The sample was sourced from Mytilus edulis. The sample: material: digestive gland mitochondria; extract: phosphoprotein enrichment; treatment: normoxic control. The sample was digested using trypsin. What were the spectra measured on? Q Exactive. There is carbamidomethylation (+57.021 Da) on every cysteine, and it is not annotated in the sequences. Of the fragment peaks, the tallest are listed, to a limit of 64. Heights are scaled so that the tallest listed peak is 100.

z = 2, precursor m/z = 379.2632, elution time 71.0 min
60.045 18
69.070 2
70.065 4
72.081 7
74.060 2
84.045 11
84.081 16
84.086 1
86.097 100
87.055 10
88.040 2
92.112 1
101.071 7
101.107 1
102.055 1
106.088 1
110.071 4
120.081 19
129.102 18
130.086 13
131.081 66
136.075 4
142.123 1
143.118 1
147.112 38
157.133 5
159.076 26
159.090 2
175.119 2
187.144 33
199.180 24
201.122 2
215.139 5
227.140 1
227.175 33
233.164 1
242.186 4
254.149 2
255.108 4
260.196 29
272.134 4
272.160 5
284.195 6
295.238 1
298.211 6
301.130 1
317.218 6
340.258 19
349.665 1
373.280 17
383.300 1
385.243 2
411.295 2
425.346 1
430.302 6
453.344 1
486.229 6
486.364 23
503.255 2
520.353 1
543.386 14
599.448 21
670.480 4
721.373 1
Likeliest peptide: SALLLIK
Confidence in the match: almost certain, 98%
Lower-ranked matches: none in contention
Modifications: none
Formula: C36H68N8O9
Precursor mass error: +1.2 ppm
Explained intensity: 72%
Precursor neutral mass: 756.512 Da
Residues the ladder does not order: none
Ions assigned:
60.045 18 a(1)
69.070 2 none
70.065 4 none
72.081 7 none
74.060 2 none
84.045 11 none
84.081 16 imm(K-NH3)
84.086 1 none
86.097 100 imm(L/I)
87.055 10 none
88.040 2 none
92.112 1 none
101.071 7 none
101.107 1 imm(K)
102.055 1 none
106.088 1 none
110.071 4 none
120.081 19 none
129.102 18 y(1)-H2O
130.086 13 y(1)-NH3
131.081 66 a(2)
136.075 4 none
142.123 1 none
143.118 1 none
147.112 38 y(1)
157.133 5 none
159.076 26 b(2)
159.090 2 none
175.119 2 none
187.144 33 none
199.180 24 int(LL-CO)
201.122 2 none
215.139 5 none
227.140 1 none
227.175 33 int(LL)
233.164 1 none
242.186 4 y(2)-H2O
254.149 2 b(3)-H2O
255.108 4 none
260.196 29 y(2)
272.134 4 none
272.160 5 b(3)
284.195 6 none
295.238 1 none
298.211 6 int(ALL)
301.130 1 none
317.218 6 none
340.258 19 int(LLL)
349.665 1 none
373.280 17 y(3)
383.300 1 none
385.243 2 b(4)
411.295 2 int(ALLL)
425.346 1 none
430.302 6 none
453.344 1 int(LLLI)
486.229 6 none
486.364 23 y(4)
503.255 2 none
520.353 1 none
543.386 14 none
599.448 21 y(5)
670.480 4 y(6)
721.373 1 none